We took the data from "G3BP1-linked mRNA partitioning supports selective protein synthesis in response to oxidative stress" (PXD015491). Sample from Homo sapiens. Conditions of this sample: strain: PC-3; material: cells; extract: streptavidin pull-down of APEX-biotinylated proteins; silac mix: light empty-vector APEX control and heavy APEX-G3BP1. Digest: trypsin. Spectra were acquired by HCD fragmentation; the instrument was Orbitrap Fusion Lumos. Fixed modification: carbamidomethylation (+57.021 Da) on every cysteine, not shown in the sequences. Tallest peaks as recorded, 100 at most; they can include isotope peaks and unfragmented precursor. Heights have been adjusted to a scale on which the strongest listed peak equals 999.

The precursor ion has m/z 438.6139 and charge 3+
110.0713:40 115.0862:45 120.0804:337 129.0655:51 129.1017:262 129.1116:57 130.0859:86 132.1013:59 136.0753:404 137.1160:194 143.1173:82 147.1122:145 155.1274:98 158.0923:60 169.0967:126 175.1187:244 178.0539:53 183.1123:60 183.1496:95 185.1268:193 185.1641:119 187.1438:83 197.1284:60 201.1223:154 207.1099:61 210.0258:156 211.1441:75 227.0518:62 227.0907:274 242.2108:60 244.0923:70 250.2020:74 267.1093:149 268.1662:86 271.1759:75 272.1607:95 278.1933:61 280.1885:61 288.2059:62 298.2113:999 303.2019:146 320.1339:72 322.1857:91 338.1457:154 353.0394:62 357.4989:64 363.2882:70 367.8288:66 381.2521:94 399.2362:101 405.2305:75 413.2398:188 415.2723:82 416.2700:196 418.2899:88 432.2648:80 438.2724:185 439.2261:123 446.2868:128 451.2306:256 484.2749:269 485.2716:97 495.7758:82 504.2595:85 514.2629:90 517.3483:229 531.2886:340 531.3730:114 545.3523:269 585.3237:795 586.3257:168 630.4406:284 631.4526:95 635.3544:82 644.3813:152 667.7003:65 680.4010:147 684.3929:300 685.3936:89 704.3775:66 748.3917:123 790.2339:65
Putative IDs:
* LK[Label:13C(6)15N(2)]LPAVVTADLR[Label:13C(6)15N(4)], 99%
PTMs: a heavy SILAC label on K2 and a heavy SILAC label on R12
Calculated mass: 1312.8197 Da
Explained intensity: 33%
Bonds covered: 9 of 11
Protein match: Electron transfer flavoprotein subunit beta (ETFB, P38117)
Position in protein: 175-186
Order not shown by the fragments: L1-K2, P4-A5
Matched peaks: y1 at 185.1268 | b2 at 250.2020 | int PAV at 268.1662 | int VTA at 272.1607 | y2 at 298.2113 | b3 at 363.2882 | int LPAV at 381.2521 | y3 at 413.2398 | int K[Label:13C(6)15N(2)]LPA at 418.2899 | y4 at 484.2749 | b5 at 531.3730 | y5 at 585.3237 | y5 isotope at 586.3257 | b6 at 630.4406 | y6 at 684.3929 | y6 isotope at 685.3936